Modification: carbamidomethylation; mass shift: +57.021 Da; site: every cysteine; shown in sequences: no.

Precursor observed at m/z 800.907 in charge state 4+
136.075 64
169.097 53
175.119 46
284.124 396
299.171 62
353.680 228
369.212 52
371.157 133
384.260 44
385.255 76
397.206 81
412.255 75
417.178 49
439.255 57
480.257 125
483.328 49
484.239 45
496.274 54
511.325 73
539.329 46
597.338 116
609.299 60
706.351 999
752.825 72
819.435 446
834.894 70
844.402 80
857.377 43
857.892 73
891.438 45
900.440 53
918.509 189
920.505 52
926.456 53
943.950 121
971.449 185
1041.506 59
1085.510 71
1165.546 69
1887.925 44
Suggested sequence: MGIDSGLMGLGHSSITELSPADLVIPEGFTR (good)
Formula: C139H226N36O46S2
Calculated mass: 3199.5893 Da
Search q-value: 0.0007
Precursor neutral mass: 3199.599 Da
Residues whose order the peaks leave open: M1-D4, S5-L18, P20-D22, G28-T30
Explained peaks:
136.075 64 unassigned
169.097 53 int(PA)
175.119 46 y1
284.124 396 int(PAD)
299.171 62 unassigned
353.680 228 y6++
369.212 52 int(LSPA)
371.157 133 int(SPAD)
384.260 44 unassigned
385.255 76 unassigned
397.206 81 int(PADL)
412.255 75 unassigned
417.178 49 b4
439.255 57 int(VIPE)
480.257 125 y4
483.328 49 unassigned
484.239 45 unassigned
496.274 54 int(PADLV)
511.325 73 unassigned
539.329 46 unassigned
597.338 116 unassigned
609.299 60 y5
706.351 999 y6
752.825 72 unassigned
819.435 446 y7
834.894 70 b17-H2O++
844.402 80 unassigned
857.377 43 unassigned
857.892 73 unassigned
891.438 45 b18-H2O++
900.440 53 b18++
918.509 189 y8
920.505 52 y17-H2O++
926.456 53 unassigned
943.950 121 b19++
971.449 185 unassigned
1041.506 59 unassigned
1085.510 71 b22++
1165.546 69 unassigned
1887.925 44 unassigned

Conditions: Digestion enzyme: trypsin. The instrument in this experiment was Q Exactive; ions were fragmented by HCD.